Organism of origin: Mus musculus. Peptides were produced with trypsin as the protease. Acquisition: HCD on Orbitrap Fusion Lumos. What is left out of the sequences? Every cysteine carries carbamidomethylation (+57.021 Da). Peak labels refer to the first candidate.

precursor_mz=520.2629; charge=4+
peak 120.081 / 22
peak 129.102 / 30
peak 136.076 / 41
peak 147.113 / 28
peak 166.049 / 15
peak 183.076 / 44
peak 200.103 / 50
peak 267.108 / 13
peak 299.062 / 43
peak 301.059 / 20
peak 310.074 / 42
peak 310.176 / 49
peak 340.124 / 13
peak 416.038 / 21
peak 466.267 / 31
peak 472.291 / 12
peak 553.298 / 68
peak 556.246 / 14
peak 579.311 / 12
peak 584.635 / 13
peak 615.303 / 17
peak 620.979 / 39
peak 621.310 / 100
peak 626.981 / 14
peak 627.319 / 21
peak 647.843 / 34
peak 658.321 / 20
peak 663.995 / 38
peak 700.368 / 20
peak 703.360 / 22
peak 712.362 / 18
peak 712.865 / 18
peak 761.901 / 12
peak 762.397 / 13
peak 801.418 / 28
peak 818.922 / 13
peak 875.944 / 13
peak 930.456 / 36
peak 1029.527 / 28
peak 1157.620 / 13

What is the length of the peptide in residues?
Residue count: 18.

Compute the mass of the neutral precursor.
Mass (neutral) 2077.022 Da, computed as (m/z − 1.00728) × 4.

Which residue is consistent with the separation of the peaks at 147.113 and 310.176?
Peak-to-peak difference 163.063; matches tyrosine (Y), residue mass 163.063.

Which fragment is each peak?
120.081 = imm(F), 129.102 = y1-H2O+, 136.076 = imm(Y), 147.113 = y1+, 183.076 = b2-NH3+, 200.103 = b2+, 267.108 = int EH, 310.176 = y2+, 466.267 = y4+, 553.298 = y5+, 556.246 = b5+, 579.311 = y10++, 626.981 = y16+++, 627.319 = y16+++ isotope, 647.843 = y11++, 700.368 = y6+, 703.360 = y12-H2O++, 712.362 = y12++, 712.865 = y12++ isotope, 761.901 = y13++, 762.397 = y13++ isotope, 801.418 = y7+, 818.922 = y14++, 875.944 = y15++, 930.456 = y8+, 1029.527 = y9+, 1157.620 = y10+

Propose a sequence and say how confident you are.
AQQNNVEHKVETFSGVYK
Posterior probability: 99%

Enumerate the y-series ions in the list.
y1, y2, y4, y5, y6, y7, y8, y9, y10, y11, y12, y13, y14, y15 and y16.

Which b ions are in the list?
b2 and b5.

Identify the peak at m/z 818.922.
At m/z 818.922: y14++, corresponding to the last 14 residues (NVEHKVETFSGVYK), charge 2+.